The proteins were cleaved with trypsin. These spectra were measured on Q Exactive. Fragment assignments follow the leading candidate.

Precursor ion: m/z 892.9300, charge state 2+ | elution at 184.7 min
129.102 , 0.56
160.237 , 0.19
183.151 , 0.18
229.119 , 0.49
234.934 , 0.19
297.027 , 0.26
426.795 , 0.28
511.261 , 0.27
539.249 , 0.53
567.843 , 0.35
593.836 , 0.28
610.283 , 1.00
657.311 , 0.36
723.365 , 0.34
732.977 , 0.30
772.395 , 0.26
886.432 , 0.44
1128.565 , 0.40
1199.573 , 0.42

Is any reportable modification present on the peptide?
No, none to report.

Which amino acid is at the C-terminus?
Asparagine, i.e. N.

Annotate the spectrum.
y4: 539.249
y5 +A: 610.283
y6 +L: 723.365
y7 +Y: 886.432
y9 +LE: 1128.565
b2 +LD: 229.119
b6: 657.311

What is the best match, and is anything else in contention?
LDVEEALEYLAKYDN
P(correct): 99%
Other candidates: none